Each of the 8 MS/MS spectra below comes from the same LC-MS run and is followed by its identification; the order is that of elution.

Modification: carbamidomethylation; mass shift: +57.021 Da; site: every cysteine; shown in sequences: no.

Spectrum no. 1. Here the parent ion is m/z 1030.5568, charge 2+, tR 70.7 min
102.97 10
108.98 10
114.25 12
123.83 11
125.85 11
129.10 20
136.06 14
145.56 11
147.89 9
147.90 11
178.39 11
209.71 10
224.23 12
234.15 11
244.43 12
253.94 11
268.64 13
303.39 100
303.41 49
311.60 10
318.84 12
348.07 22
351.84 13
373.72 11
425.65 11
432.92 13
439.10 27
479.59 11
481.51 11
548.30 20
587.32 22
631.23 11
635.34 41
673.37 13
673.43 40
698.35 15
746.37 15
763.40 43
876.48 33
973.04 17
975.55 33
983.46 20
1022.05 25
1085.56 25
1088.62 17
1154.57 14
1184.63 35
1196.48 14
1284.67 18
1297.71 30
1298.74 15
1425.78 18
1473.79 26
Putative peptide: DKGTGKEQQIVIQSSGGLSK
Certainty: 90%
Molecular formula: C86H150N26O32
Intensity explained: 43%
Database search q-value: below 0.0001
Neutral mass: 2059.099 Da
Peak annotations: 129.10 is y1-H2O | 234.15 is y2 | 548.30 is y6 | 587.32 is b6 | 635.34 is y7 | 698.35 is b7-H2O | 746.37 is y8-NH3 | 763.40 is y8 | 876.48 is y9 | 973.04 is y19^2 | 975.55 is y10 | 1022.05 is precursor-NH3^2 | 1085.56 is b10 | 1088.62 is y11 | 1184.63 is b11 | 1297.71 is b12 | 1425.78 is b13 | 1473.79 is y14

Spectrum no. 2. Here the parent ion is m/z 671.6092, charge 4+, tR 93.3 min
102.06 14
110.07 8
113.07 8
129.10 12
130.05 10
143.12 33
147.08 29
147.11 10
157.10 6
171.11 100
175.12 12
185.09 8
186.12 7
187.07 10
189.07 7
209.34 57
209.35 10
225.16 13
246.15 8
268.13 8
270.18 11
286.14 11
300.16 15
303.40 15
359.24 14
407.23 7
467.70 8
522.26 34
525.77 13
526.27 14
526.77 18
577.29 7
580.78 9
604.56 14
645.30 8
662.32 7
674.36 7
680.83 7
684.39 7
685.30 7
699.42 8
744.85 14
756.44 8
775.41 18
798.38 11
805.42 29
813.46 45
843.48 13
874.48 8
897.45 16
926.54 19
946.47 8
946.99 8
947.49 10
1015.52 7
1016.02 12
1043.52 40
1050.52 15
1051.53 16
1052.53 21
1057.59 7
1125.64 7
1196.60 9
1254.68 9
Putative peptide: VAVPSTVHCDHLIEAQIGGPKDLAR
Certainty: 99%
Molecular formula: C116H191N35O36S
Intensity explained: 42%
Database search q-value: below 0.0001
Neutral mass: 2682.408 Da
Peak annotations: 102.06 is immonium E | 110.07 is immonium H | 143.12 is a2 | 171.11 is b2 | 175.12 is y1 | 268.13 is int. PST-H2O | 270.18 is b3 | 286.14 is int. PST | 300.16 is int. DLA | 359.24 is y3 | 407.23 is y8^2 | 684.39 is y13^2 | 699.42 is y6 | 756.44 is y7 | 805.42 is y22^3 | 813.46 is y8 | 926.54 is y9 | 946.99 is y17^2 | 947.49 is y17^2 iso1 | 1015.52 is y18^2 | 1016.02 is y18^2 iso1 | 1125.64 is y11 | 1254.68 is y12

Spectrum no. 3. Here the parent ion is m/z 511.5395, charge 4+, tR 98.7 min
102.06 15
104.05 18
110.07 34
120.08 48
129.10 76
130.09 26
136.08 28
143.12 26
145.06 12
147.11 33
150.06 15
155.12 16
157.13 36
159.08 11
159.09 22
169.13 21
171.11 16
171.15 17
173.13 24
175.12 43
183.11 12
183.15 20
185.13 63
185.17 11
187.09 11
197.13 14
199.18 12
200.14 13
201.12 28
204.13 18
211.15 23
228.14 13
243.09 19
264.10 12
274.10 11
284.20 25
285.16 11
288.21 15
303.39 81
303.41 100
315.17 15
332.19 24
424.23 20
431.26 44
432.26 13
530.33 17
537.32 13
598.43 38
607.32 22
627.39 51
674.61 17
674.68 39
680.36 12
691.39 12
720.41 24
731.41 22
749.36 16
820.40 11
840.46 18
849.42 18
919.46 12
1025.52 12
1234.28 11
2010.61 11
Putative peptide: LAVVANPSHLEAVDPVVQGK
Certainty: 90%
Molecular formula: C91H151N25O28
Intensity explained: 32%
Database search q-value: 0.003
Neutral mass: 2042.129 Da
Peak annotations: 102.06 is immonium E | 110.07 is immonium H | 129.10 is y1-H2O | 130.09 is y1-NH3 | 147.11 is y1 | 157.13 is a2 | 185.13 is b2 | 204.13 is y2 | 284.20 is b3 | 285.16 is int. VAN | 315.17 is y3-NH3 | 332.19 is y3 | 431.26 is y4 | 530.33 is y5 | 627.39 is y6

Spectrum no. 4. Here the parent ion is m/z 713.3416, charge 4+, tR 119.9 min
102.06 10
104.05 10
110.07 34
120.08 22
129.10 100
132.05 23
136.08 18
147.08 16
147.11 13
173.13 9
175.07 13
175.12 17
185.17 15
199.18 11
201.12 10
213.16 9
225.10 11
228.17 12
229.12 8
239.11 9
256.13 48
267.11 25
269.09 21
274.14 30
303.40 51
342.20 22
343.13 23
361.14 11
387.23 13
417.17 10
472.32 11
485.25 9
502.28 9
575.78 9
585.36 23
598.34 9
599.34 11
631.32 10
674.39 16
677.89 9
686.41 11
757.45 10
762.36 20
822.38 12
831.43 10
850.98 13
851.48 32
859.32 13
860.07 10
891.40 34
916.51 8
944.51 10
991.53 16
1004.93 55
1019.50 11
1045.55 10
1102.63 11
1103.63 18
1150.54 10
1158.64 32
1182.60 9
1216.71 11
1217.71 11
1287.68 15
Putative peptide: SSVLLDVKPWDDETDMKEMENNVR
Certainty: 90%
Molecular formula: C120H192N32O44S2
Intensity explained: 30%
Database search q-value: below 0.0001
Neutral mass: 2849.337 Da
Peak annotations: 102.06 is immonium E | 104.05 is immonium M | 147.08 is a2 | 175.07 is b2 | 175.12 is y1 | 256.13 is b3-H2O | 274.14 is b3 | 342.20 is int. LLD | 387.23 is b4 | 485.25 is y4-NH3 | 502.28 is y4 | 575.78 is y9^2 | 631.32 is y5 | 762.36 is y6 | 891.40 is y7 | 1004.93 is y16^2 | 1019.50 is y8 | 1150.54 is y9

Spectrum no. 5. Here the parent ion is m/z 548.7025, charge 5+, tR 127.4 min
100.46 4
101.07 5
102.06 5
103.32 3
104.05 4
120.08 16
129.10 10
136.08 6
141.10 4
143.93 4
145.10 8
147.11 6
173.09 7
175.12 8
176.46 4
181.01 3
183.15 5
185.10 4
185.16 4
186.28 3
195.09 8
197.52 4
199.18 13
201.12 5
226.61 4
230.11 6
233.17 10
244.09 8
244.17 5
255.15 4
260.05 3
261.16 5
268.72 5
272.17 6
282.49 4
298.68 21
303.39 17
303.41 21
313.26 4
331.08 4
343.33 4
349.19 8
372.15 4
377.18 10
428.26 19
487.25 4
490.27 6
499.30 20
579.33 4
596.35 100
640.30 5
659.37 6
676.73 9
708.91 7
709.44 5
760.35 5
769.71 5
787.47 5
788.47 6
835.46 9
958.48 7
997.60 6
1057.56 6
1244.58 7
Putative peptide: TAGFIGADQLGDSLKGSDVVVIPAGVPR
Certainty: 90%
Molecular formula: C121H199N33O39
Intensity explained: 54%
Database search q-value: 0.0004
Neutral mass: 2738.476 Da
Peak annotations: 101.07 is immonium Q | 120.08 is immonium F | 145.10 is a2 | 173.09 is b2 | 175.12 is y1 | 201.12 is int. SL | 230.11 is b3 | 233.17 is int. FI-CO | 244.09 is int. DQ | 255.15 is y2-NH3 | 261.16 is int. FI | 272.17 is y2 | 298.68 is y6^2 | 349.19 is a4 | 372.15 is int. GADQ | 377.18 is b4 | 428.26 is y4 | 490.27 is b5 | 499.30 is y5 | 579.33 is y6-NH3 | 596.35 is y6 | 709.44 is y7 | 788.47 is y16-H2O^2

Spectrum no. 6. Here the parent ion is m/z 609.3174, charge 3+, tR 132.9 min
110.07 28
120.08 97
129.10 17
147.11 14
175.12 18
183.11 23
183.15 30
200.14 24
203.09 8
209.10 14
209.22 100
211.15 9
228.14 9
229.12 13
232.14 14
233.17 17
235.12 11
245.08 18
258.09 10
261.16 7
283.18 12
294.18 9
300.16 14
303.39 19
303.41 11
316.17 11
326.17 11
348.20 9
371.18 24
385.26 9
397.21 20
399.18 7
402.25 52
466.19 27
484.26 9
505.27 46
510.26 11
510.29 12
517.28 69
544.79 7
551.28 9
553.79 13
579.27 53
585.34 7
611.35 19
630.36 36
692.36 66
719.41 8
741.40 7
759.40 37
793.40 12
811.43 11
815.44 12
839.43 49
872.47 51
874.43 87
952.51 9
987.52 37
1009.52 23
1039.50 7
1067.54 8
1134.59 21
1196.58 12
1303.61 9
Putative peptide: HAPCILFIDEIDAVGR
Certainty: 99%
Molecular formula: C81H128N22O24S
Intensity explained: 60%
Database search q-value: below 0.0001
Neutral mass: 1824.930 Da
Peak annotations: 110.07 is immonium H | 120.08 is immonium F | 175.12 is y1 | 209.10 is b2 | 228.14 is int. AVG | 229.12 is int. ID | 232.14 is y2 | 233.17 is int. LF-CO | 245.08 is int. DE | 258.09 is int. PC | 261.16 is int. LF | 300.16 is int. IDA | 371.18 is int. PCI | 402.25 is y4 | 466.19 is b4 | 484.26 is int. PCIL | 517.28 is y5 | 551.28 is a5 | 579.27 is b5 | 630.36 is y6 | 692.36 is b6 | 741.40 is y7-H2O | 759.40 is y7 | 811.43 is a7 | 839.43 is b7 | 874.43 is y8 | 952.51 is b8 | 987.52 is y9 | 1067.54 is b9 | 1134.59 is y10 | 1196.58 is b10

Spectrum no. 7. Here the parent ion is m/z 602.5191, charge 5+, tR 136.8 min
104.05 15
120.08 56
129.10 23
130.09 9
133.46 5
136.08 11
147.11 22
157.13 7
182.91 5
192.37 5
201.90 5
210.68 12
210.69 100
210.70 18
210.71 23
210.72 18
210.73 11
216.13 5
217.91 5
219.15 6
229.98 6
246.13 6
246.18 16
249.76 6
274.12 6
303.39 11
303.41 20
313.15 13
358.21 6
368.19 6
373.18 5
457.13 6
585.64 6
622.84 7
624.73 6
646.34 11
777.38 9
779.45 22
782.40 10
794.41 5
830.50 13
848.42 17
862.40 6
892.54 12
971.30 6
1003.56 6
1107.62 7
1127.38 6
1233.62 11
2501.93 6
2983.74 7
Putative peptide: KSTLTDMAIASGGIVFGDDADLVKLEDVK
Certainty: 90%
Molecular formula: C131H218N32O46S
Intensity explained: 34%
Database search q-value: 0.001
Neutral mass: 3007.559 Da
Peak annotations: 104.05 is immonium M | 120.08 is immonium F | 129.10 is y1-H2O | 130.09 is y1-NH3 | 147.11 is y1 | 246.18 is y2 | 622.84 is y11^2 | 646.34 is b6 | 777.38 is b7 | 782.40 is y14^2 | 830.50 is y7 | 848.42 is b8 | 1233.62 is b13

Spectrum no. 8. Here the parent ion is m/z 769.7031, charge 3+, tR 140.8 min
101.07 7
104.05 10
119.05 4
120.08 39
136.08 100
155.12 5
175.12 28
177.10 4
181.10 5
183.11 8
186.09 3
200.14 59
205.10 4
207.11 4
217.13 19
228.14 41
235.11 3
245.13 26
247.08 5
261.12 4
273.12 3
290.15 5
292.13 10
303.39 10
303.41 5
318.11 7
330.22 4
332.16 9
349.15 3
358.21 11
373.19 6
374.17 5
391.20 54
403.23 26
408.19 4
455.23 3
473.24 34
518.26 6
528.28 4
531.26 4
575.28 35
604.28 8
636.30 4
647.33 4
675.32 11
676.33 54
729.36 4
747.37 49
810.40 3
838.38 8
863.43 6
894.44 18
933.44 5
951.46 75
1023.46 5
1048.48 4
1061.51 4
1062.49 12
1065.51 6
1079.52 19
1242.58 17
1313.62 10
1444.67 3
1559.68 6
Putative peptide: NLYPFIDMAYQGFATGDIDR
Certainty: 99%
Molecular formula: C105H151N25O32S
Intensity explained: 91%
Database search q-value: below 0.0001
Neutral mass: 2306.087 Da
Peak annotations: 101.07 is immonium Q | 104.05 is immonium M | 120.08 is immonium F | 136.08 is immonium Y | 175.12 is y1 | 177.10 is int. GF-CO | 186.09 is int. QG | 200.14 is a2 | 205.10 is int. GF | 207.11 is int. AY-CO | 217.13 is int. PF-CO | 228.14 is b2 | 235.11 is int. AY | 245.13 is int. PF | 247.08 is int. DM | 261.12 is int. YP | 273.12 is y2-NH3 | 290.15 is y2 | 292.13 is int. YQ | 318.11 is int. DMA | 349.15 is int. YQG | 358.21 is int. PFI | 373.19 is b3-H2O | 374.17 is b3-NH3 | 391.20 is b3 | 403.23 is y3 | 408.19 is int. YPF | 473.24 is int. PFID | 518.26 is y4 | 531.26 is y10-H2O^2 | 575.28 is y5 | 604.28 is int. PFIDM | 675.32 is int. PFIDMA | 676.33 is y6 | 729.36 is y7-H2O | 747.37 is y7 | 863.43 is b7 | 894.44 is y8 | 933.44 is y9-H2O | 951.46 is y9 | 1048.48 is b9-NH3 | 1061.51 is y10-H2O | 1062.49 is y10-NH3 | 1065.51 is b9 | 1079.52 is y10 | 1242.58 is y11 | 1313.62 is y12 | 1444.67 is y13 | 1559.68 is y14

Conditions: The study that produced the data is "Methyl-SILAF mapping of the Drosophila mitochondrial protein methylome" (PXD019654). The sample material stems from Drosophila melanogaster. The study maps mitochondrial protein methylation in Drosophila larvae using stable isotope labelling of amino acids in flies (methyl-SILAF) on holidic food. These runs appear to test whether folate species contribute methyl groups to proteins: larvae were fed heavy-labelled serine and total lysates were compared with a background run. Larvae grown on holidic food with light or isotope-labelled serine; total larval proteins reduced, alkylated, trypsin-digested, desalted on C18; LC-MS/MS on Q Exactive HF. The digest was prepared with trypsin. Ions fragmented via HCD.